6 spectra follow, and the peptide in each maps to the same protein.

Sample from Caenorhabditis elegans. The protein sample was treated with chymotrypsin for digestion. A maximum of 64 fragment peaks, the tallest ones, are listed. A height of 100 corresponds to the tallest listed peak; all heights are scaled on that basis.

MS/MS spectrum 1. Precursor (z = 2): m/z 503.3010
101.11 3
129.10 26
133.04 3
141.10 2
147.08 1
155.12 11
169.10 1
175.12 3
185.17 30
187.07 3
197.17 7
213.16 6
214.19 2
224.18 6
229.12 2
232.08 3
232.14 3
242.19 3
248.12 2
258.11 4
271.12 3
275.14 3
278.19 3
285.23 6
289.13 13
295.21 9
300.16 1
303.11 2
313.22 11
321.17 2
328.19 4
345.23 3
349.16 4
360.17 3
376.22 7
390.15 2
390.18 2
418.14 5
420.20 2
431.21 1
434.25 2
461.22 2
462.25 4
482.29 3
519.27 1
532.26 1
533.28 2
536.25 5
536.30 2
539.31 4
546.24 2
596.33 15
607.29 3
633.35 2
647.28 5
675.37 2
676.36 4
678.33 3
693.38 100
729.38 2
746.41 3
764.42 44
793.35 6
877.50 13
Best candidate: KLAPGGHLGR
Match confidence: 0.99
Annotation: 101.11 = a1, 141.10 = int(AP-CO), 169.10 = int(AP), 175.12 = y1, 214.19 = a2, 224.18 = b2-H2O, 232.14 = y2, 242.19 = b2, 285.23 = a3, 295.21 = b3-H2O, 313.22 = b3, 345.23 = y3, 349.16 = int(PGGH), 462.25 = int(PGGHL), 482.29 = y4, 519.27 = int(PGGHLG), 539.31 = y5, 596.33 = y6, 676.36 = y7-NH3, 693.38 = y7, 764.42 = y8, 877.50 = y9

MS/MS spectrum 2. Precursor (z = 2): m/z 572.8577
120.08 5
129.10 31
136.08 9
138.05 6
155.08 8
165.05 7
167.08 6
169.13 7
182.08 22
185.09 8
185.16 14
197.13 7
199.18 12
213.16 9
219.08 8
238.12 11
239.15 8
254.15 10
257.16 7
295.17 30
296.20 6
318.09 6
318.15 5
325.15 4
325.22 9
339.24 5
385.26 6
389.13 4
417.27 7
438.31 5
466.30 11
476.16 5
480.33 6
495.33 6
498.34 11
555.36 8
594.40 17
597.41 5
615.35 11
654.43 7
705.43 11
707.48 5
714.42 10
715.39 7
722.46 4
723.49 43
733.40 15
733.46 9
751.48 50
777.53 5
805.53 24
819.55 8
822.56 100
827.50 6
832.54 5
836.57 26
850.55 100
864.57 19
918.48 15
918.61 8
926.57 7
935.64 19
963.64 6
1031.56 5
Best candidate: KQKLGPVVIY
Match confidence: 0.99
Annotation: 136.08 = Y immonium, 182.08 = y1, 239.15 = b2-H2O, 254.15 = int(GPV), 257.16 = b2, 295.17 = y2, 296.20 = int(PVV), 385.26 = b3, 417.27 = b8-NH3++, 480.33 = b4-H2O, 498.34 = b4, 555.36 = b5, 723.49 = a7, 751.48 = b7, 822.56 = a8, 832.54 = b8-H2O, 850.55 = b8, 935.64 = a9, 963.64 = b9

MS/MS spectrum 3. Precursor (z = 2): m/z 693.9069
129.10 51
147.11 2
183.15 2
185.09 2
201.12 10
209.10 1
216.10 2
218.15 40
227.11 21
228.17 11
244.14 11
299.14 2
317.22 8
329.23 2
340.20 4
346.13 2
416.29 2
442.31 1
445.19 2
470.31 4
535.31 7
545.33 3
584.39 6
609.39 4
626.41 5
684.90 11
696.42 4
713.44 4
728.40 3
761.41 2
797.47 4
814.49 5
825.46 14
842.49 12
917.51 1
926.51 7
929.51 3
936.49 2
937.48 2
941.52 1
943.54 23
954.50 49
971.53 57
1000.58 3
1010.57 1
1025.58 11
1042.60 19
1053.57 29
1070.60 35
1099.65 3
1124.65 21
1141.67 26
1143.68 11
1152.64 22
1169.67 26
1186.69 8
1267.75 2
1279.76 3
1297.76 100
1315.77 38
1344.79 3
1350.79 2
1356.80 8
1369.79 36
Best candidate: SRIIRSEEVVKA
Match confidence: 0.99
Annotation: 201.12 = y2-NH3, 218.15 = y2, 227.11 = b2-NH3, 228.17 = int(VK), 244.14 = b2, 317.22 = y3, 329.23 = a3, 340.20 = b3-NH3, 346.13 = int(SEE), 416.29 = y4, 442.31 = a4, 445.19 = int(SEEV), 470.31 = b4, 545.33 = y5, 609.39 = b5-NH3, 626.41 = b5, 684.90 = precursor-H2O++, 696.42 = b6-NH3, 713.44 = b6, 761.41 = y7, 814.49 = a7, 825.46 = b7-NH3, 842.49 = b7, 917.51 = y8, 943.54 = a8, 954.50 = b8-NH3, 971.53 = b8, 1042.60 = a9, 1053.57 = b9-NH3, 1070.60 = b9, 1141.67 = a10, 1143.68 = y10, 1152.64 = b10-NH3, 1169.67 = b10, 1279.76 = b11-H2O, 1297.76 = b11

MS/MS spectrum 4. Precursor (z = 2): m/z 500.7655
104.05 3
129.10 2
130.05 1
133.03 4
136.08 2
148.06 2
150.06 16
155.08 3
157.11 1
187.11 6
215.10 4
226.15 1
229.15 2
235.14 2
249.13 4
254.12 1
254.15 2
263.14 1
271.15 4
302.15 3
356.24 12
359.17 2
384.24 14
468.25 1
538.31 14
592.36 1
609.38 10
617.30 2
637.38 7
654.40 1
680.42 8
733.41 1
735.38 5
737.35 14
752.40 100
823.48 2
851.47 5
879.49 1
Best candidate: RNIPGVDVM
Match confidence: 0.99
Annotation: 104.05 = M immonium, 150.06 = y1, 155.08 = int(PG), 187.11 = int(VD-CO), 215.10 = int(VD), 249.13 = y2, 254.12 = b2-NH3, 254.15 = int(PGV), 271.15 = b2, 356.24 = a3, 384.24 = b3, 468.25 = int(PGVDV), 538.31 = b5, 609.38 = a6, 617.30 = y6, 637.38 = b6, 735.38 = b7-NH3, 752.40 = b7, 823.48 = a8, 851.47 = b8

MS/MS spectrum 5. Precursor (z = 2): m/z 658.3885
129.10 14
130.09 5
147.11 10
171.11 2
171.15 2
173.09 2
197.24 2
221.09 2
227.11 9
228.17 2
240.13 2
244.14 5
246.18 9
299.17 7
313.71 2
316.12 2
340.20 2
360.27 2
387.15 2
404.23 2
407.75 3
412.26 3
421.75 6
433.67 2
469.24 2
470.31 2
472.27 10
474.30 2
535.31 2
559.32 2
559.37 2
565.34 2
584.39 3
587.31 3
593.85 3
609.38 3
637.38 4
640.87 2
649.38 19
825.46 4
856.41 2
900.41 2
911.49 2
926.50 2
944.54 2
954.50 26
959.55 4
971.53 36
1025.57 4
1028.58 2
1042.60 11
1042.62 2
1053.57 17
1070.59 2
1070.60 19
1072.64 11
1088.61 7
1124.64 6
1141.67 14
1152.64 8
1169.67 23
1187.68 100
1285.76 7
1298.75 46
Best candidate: SRIIRSEEVVK
Match confidence: 0.99
Annotation: 129.10 = y1-H2O, 130.09 = y1-NH3, 147.11 = y1, 227.11 = b2-NH3, 228.17 = y2-H2O, 244.14 = b2, 246.18 = y2, 313.71 = b5++, 340.20 = b3-NH3, 421.75 = b7++, 470.31 = b4, 474.30 = y4, 609.38 = b5-NH3, 649.38 = precursor-H2O++, 825.46 = b7-NH3, 954.50 = b8-NH3, 959.55 = y8, 971.53 = b8, 1042.60 = a9, 1053.57 = b9-NH3, 1070.60 = b9, 1072.64 = y9, 1141.67 = a10, 1152.64 = b10-NH3, 1169.67 = b10

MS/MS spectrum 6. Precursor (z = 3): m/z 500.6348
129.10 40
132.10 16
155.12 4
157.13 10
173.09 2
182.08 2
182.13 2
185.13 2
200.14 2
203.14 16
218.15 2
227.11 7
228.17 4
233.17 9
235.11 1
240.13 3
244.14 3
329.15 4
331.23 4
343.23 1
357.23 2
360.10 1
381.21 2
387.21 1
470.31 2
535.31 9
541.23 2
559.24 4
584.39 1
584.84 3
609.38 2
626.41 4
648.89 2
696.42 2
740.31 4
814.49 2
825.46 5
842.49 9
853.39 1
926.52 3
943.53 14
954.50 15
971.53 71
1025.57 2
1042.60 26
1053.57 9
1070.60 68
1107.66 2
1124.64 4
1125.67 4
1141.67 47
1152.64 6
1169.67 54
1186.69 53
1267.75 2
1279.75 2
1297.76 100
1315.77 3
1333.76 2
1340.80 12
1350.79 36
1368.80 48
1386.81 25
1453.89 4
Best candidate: SRIIRSEEVVKAI
Match confidence: 0.99
Annotation: 132.10 = y1, 185.13 = y2-H2O, 200.14 = int(KA), 203.14 = y2, 227.11 = b2-NH3, 228.17 = int(VK), 244.14 = b2, 331.23 = y3, 357.23 = b3, 470.31 = b4, 609.38 = b5-NH3, 626.41 = b5, 696.42 = b6-NH3, 814.49 = a7, 825.46 = b7-NH3, 842.49 = b7, 943.53 = a8, 954.50 = b8-NH3, 971.53 = b8, 1042.60 = a9, 1053.57 = b9-NH3, 1070.60 = b9, 1125.67 = y10-H2O, 1141.67 = a10, 1152.64 = b10-NH3, 1169.67 = b10, 1279.75 = b11-H2O, 1297.76 = b11, 1340.80 = a12, 1350.79 = b12-H2O, 1368.80 = b12

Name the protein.
Large ribosomal subunit protein uL4 (rpl-4, O02056).

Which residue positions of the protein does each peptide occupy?
KQKLGPVVIY (201-210), RNIPGVDVM (221-229), KLAPGGHLGR (238-247), SRIIRSEEVVK (290-300), SRIIRSEEVVKA (290-301), SRIIRSEEVVKAI (290-302).

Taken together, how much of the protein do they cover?
Coverage by residue: 42 of 345 (12%).